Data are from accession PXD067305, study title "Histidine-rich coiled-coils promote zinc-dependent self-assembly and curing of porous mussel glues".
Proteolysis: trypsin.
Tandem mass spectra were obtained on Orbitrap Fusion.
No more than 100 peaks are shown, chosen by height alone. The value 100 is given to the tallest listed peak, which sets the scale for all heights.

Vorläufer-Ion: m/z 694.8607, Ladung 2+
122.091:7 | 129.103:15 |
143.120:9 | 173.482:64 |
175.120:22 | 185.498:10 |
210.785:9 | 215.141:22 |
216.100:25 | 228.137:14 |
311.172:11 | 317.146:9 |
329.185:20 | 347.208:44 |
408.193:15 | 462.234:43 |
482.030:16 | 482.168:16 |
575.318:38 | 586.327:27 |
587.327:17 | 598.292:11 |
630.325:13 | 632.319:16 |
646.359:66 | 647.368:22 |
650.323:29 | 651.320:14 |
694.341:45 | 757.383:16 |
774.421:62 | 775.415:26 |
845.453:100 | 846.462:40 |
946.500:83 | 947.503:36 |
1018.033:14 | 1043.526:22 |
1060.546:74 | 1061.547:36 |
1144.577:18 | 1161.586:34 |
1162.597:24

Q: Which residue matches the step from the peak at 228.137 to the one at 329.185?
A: Gap: 101.048 | Match: threonine (T) | Residue mass: 101.048

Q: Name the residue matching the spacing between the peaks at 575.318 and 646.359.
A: The spacing of 71.041 matches alanine (A), whose residue mass is 71.037.

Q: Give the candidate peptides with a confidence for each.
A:
1. GGITNTAQAIDTAR, probability 99%

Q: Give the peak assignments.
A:
y1	175.120
internal IT	215.141
internal TN	216.100
b3	228.137
b4-H2O	311.172
internal TNT	317.146
b4	329.185
y3	347.208
y4	462.234
y5	575.318
b7-NH3	598.292
y6	646.359
y6 iso1	647.368
y7-NH3	757.383
y7	774.421
y8	845.453
y8 iso1	846.462
y9	946.500
y9 iso1	947.503
y10-NH3	1043.526
y10	1060.546
y10 iso1	1061.547
y11-NH3	1144.577
y11	1161.586
y11 iso1	1162.597

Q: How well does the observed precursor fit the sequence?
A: Computed m/z 694.8601, giving +0.9 ppm error.